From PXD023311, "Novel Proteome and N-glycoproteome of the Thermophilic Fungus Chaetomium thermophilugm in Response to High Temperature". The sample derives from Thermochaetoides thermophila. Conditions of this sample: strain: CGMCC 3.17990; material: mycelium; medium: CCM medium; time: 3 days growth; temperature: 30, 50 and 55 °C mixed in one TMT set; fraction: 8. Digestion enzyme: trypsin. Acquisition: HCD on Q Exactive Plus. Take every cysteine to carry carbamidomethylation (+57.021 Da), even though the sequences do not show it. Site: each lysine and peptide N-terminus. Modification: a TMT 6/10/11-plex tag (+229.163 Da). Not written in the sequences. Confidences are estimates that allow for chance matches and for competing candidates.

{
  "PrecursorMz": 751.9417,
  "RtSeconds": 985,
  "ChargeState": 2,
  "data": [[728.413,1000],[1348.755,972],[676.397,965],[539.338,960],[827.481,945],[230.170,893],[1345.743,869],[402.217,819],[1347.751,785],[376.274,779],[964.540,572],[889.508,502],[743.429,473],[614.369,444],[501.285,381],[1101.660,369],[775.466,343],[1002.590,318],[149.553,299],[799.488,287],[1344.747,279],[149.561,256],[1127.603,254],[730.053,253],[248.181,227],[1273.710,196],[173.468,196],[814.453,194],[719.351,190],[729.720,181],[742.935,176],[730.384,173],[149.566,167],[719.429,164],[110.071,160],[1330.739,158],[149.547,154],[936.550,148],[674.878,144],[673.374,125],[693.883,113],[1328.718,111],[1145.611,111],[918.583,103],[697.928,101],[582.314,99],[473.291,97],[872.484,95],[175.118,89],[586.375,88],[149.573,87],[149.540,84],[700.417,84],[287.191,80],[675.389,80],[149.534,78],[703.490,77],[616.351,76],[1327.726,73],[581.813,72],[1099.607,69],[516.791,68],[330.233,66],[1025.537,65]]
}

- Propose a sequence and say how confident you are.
  GDVINVHYK (prob. 99%)

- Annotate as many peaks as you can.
  110.071,Imm-H
230.170,cleaved tag
287.191,b1
376.274,y1
402.217,b2
473.291,a3
501.285,b3
539.338,y2
586.375,a4
614.369,b4
676.397,y3
700.417,a5
728.413,b5
742.935,precursor-H2O++
743.429,precursor-NH3++
775.466,y4
799.488,a6
827.481,b6
872.484,y5-NH3
889.508,y5
936.550,a7
964.540,b7
1002.590,y6
1099.607,a8
1101.660,y7
1127.603,b8
Likely interfering peptide: VEGTPTPVTSHNTTIIK (3+), giving b4 616.351, y4 703.490, b6 814.453, y6 918.583